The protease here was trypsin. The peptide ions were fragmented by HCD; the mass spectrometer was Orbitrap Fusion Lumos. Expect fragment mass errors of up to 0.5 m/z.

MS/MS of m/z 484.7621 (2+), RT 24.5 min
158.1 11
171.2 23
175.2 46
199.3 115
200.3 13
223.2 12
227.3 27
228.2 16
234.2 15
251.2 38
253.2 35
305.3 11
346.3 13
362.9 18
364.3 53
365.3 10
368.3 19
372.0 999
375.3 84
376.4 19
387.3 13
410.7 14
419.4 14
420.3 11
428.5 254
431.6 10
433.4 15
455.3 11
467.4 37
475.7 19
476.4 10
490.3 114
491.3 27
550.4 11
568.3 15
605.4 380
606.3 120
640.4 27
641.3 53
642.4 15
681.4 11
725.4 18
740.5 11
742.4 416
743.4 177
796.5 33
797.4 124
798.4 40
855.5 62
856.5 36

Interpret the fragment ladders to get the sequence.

The precursor is at m/z 484.7621, its charge is 2+, and its neutral mass is 967.510 Da.

y series, reading in from the C-terminus, initial value water plus a proton (19.018):
y1 175.2: +156.2 = R
y3 375.3: +200.1 = a gap that could be A + E, or C + P, or L/I + S, or T + V
y4 490.3: +115.0 = D
y5 605.4: +115.1 = D
y6 742.4: +137.0 = H
y7 855.5: +113.1 = L/I
Last y -> MH+ (whole peptide): 113.0 = L/I

b ladder from the N-terminus, baseline proton = 1.007:
b2 227.3: +226.3 = a gap that could be E + P, or L/I + L/I
b3 364.3: +137.0 = H

Reading, N- to C-terminus: LLHDD[gap 200.1]R (unresolved stretches are given as masses). Mass does not tell L from I, so L stands for either.

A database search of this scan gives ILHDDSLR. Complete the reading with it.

200.1 = SL (calculated 200.116)
The whole peptide comes to 967.509 Da, against 967.510 measured.

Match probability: 99%
Fragment ions:
  175.2 y1
  375.3 y3
  490.3 y4
  605.4 y5
  742.4 y6
  372.0 y6²⁺
  855.5 y7
  428.5 y7²⁺
  227.3 b2
  364.3 b3
  199.3 a2
  365.3 b3 iso1
  376.4 y3 iso1
  491.3 y4 iso1
  606.3 y5 iso1
  743.4 y6 iso1
  856.5 y7 iso1